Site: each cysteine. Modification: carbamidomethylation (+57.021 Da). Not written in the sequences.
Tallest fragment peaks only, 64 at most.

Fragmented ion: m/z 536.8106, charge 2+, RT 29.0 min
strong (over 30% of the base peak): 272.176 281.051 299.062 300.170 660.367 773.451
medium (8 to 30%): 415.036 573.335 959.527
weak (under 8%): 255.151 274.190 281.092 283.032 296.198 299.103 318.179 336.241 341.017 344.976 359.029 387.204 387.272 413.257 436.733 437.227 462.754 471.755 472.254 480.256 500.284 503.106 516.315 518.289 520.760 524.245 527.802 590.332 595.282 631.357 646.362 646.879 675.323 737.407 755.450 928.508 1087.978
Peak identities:
- 274.19: y2
- 387.27: y3
- 516.32: y4
- 573.34: y5
- 660.37: y6
- 773.45: y7
- 959.53: y8
- 300.17: b2
- 413.26: b3
- 500.28: b4
- 755.45: y7-18
- 471.76: y8-17^2+
- 272.18: a2
- 527.80: prec-18^2+
- 387.20: internal WLS
First choice: LWLSGELVR, probability 99%
Modifications: none
Elemental formula: C50H81N13O13
Theoretical neutral mass: 1071.6077 Da
Precursor error: -1.0 ppm
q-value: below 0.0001
From protein: Long-chain-fatty-acid CoA ligase (MXAN_1528, Q1DC43)
Protein positions: 256-264
Organism: Myxococcus xanthus
Measured neutral mass: 1071.607 Da
Order taken from the database: V8-R9

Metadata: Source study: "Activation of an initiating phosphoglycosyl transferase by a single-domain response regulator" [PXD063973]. Species: Myxococcus xanthus DK 1622. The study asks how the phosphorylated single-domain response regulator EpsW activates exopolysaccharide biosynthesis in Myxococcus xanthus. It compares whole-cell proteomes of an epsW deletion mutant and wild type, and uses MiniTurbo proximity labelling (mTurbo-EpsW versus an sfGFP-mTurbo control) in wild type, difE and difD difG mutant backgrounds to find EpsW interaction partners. Digestion protease: trypsin. MS instrument: Orbitrap Exploris 480 | fragmentation: HCD.